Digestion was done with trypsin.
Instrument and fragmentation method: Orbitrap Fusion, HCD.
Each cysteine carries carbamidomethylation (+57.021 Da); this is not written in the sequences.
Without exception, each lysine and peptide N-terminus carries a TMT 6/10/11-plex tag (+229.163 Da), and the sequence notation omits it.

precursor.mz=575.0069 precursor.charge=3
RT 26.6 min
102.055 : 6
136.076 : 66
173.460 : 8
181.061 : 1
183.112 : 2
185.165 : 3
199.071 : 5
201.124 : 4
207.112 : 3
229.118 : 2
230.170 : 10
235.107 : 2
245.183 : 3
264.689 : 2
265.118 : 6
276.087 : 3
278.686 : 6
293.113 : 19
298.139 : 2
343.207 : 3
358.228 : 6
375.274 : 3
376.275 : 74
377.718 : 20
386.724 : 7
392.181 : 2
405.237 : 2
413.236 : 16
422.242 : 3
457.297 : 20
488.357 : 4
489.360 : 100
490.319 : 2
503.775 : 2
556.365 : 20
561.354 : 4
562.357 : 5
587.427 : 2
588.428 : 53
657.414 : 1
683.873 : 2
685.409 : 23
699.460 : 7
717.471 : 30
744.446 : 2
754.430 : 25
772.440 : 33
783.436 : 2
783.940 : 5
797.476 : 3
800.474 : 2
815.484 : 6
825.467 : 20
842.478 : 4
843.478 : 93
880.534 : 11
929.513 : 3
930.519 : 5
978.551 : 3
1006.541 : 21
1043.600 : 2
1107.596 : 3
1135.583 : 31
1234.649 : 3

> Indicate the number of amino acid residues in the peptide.
11 residues.

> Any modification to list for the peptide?
None.

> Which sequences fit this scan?
QVVESAYEVIK (secure)

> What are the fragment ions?
376.275 = y1; 489.360 = y2; 245.183 = y2^2; 588.428 = y3; 717.471 = y4; 880.534 = y5; 358.228 = b1; 457.297 = b2; 556.365 = b3; 685.409 = b4; 772.440 = b5; 843.478 = b6; 1006.541 = b7; 1135.583 = b8; 1234.649 = b9; 699.460 = y4-H2O; 754.430 = b5-H2O; 825.467 = b6-H2O; 657.414 = a4; 744.446 = a5; 815.484 = a6; 978.551 = a7; 1107.596 = a8; 201.124 = VE-CO internal; 207.112 = AY-CO internal; 229.118 = VE internal; 235.107 = AY internal; 265.118 = YE-CO internal; 293.113 = YE internal; 392.181 = YEV internal; 102.055 = Imm-E; 136.076 = Imm-Y; 230.170 = cleaved tag

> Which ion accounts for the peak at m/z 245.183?
At m/z 245.183 the ion is y2^2, which denotes the last 2 residues (IK), charge 2+.

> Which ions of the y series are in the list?
y1, y2, y3, y4 and y5.